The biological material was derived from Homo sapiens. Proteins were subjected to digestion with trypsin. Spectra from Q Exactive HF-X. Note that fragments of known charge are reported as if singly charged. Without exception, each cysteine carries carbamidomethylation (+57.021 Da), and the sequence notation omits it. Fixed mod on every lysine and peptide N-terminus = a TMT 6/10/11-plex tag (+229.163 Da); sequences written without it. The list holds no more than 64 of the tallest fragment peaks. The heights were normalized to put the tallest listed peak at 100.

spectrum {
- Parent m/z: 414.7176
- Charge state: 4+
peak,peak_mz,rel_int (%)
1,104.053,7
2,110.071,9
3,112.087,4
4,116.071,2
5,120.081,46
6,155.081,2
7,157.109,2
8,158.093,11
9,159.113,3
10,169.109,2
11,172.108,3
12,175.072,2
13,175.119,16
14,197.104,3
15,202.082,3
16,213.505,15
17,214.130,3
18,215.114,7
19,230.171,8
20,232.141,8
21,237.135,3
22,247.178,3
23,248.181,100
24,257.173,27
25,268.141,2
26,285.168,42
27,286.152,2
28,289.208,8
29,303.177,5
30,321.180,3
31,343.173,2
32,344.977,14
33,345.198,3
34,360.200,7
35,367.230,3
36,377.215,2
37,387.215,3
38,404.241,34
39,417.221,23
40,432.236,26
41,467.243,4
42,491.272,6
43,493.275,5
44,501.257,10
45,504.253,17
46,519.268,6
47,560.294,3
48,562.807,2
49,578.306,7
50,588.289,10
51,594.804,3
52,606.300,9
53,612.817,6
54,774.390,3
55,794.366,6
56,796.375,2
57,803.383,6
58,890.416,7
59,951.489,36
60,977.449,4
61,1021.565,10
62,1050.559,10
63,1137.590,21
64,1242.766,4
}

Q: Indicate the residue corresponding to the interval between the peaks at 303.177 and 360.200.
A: The residue mass of glycine (G) is 57.021, which matches the gap of 57.023.

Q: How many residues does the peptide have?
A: Its length is 15 residues.

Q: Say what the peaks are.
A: 104.053 = M immonium | 112.087 = R-NH3 immonium | 120.081 = F immonium | 157.109 = y1-H2O+ | 158.093 = y1-NH3+ | 175.119 = y1+ | 202.082 = SGG internal | 214.130 = y2-H2O+ | 215.114 = y2-NH3+ | 230.171 = whole tag | 232.141 = y2+ | 285.168 = y3-H2O+ | 286.152 = y3-NH3+ | 303.177 = y3+ | 343.173 = y4-NH3+ | 360.200 = y4+ | 417.221 = y5+ | 504.253 = y6+ | 803.383 = y9-H2O+ | 890.416 = y10-H2O+ | 977.449 = y11-H2O+ | 1021.565 = b8+

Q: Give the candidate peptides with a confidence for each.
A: RGAFSSVSMSGGAGR
Reliability: very strong

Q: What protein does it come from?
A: Keratin, type II cytoskeletal 4 (KRT4, P19013), residues 27 to 41.

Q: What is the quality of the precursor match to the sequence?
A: The m/z should be 414.7176 in theory, so the error is 0.0 ppm.